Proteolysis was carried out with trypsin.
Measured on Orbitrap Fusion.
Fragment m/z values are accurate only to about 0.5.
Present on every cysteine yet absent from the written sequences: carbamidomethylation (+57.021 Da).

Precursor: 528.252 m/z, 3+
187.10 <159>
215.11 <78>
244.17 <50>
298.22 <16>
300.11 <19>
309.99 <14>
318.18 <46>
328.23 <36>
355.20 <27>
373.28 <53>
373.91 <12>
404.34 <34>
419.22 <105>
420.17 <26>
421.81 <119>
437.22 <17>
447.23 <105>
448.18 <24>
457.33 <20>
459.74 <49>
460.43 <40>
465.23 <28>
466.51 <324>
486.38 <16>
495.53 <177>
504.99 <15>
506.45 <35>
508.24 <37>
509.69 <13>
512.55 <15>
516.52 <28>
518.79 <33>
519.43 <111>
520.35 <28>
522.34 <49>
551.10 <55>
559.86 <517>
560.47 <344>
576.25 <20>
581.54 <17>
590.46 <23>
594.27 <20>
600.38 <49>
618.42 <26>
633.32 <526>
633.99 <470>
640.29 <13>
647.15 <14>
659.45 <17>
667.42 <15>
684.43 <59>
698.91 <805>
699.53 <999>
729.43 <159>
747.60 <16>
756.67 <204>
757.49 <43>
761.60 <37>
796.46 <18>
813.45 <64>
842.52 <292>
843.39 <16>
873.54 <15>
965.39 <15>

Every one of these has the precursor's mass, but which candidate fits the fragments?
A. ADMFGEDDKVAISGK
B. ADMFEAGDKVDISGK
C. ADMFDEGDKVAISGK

ADMFEAGDKVDISGK (B). b and y ions matched in the spectrum: 13 for A, 18 for B and 11 for C.

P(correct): 99%
Matched peaks:
y13 2+: 698.91
y12 2+: 633.32
y11 2+: 559.86
y13 3+: 466.51
y14 2+: 756.67
y10 2+: 495.53
y7-NH3: 729.43
b2: 187.10
y5: 519.43
b8 2+: 419.22
b4-H2O: 447.23
y9 2+: 459.74
y6-H2O: 600.38
b3: 318.18
y4: 404.34
y5 M+1: 520.35
b4: 465.23
y6: 618.42
b4-H2O M+1: 448.18
b11 2+: 590.46
b5-H2O: 576.25
b5: 594.27